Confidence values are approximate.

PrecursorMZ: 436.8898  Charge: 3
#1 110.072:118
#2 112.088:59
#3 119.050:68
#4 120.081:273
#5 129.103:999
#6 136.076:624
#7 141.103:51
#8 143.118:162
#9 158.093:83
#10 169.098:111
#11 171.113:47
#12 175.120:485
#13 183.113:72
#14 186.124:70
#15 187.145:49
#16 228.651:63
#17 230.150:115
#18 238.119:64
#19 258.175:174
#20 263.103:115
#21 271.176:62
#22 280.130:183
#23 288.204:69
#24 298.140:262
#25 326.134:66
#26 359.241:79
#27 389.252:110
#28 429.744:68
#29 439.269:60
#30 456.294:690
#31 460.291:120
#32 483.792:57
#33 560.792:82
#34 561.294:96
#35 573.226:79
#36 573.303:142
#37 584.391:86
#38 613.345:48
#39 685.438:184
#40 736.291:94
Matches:
- YGERDDLATLR - 0.99
Mods: none
Formula: C55H89N17O20
Theoretical neutral mass: 1307.6470 Da
Intensity explained: 30%
Bonds covered: 6 of 10
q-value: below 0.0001
Organism: Neurospora crassa
Measured neutral mass: 1307.648 Da
Fragment ions: {"112.09": "imm R-NH3", "136.08": "imm Y", "158.09": "y1-NH3", "175.12": "y1", "186.12": "y3-H2O^2+", "271.18": "y2-NH3", "288.20": "y2", "389.25": "y3", "460.29": "y4", "573.30": "y10^2+", "736.29": "b6"}

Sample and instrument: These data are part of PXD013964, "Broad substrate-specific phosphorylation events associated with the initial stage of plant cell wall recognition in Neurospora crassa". The sample was taken from Neurospora crassa. Conditions of this sample: strain: FGSC 2489; genotype: wild type; medium: Vogel's salts, pre-grown on 2% sucrose; treatment: D-xylose; dose: 2 mM; time: 2 minute. For digestion, trypsin was used. The spectra were recorded on Q Exactive.